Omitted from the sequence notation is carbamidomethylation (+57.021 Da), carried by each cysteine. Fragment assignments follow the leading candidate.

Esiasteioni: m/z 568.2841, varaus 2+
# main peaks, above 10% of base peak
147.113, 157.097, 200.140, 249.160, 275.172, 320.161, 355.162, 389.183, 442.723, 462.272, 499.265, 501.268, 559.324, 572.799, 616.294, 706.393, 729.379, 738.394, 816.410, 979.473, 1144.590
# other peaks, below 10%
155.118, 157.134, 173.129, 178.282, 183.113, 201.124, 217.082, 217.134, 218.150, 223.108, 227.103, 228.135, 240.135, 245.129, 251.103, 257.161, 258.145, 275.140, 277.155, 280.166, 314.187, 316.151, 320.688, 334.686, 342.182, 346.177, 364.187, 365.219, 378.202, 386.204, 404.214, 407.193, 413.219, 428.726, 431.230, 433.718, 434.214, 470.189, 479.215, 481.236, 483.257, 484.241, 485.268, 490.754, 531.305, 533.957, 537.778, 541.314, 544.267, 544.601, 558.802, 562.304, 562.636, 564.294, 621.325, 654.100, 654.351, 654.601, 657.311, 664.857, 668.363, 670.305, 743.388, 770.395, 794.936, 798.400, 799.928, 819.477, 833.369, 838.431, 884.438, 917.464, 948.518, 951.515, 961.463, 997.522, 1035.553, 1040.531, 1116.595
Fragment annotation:
y1: 147.113
b1: 157.097
int(SL-CO): 173.129
int(SL-H2O): 183.113
int(SL): 201.124
int(YS-CO): 223.108
int(PE): 227.103
int(YS): 251.103
y2-H2O: 257.161
y2-NH3: 258.145
y2: 275.172
int(SLD): 316.151
b2: 320.161
int(YSL-H2O): 346.177
int(PEQ): 355.162
int(YSL): 364.187
y3-H2O: 386.204
b3-H2O: 389.183
y3: 404.214
b3: 407.193
int(DPEQ): 470.189
int(YSLD): 479.215
y8-H2O++: 481.236
y4-H2O: 483.257
y4-NH3: 484.241
y4: 501.268
y5: 616.294
y6: 729.379
y7-H2O: 798.400
y7: 816.410
y8-H2O: 961.463
y8: 979.473
Proposed peptide: [Carbamyl]-LYSLDPEQK
Assignment confidence: medium, 80%
Measured neutral mass: 1134.554 Da

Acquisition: Organisms in this study: Homo sapiens and Mus musculus. Sample conditions: genotype: JMJD5 wild type. Cleaved with trypsin. Fragment spectra were generated by HCD and measured on Orbitrap Fusion Lumos.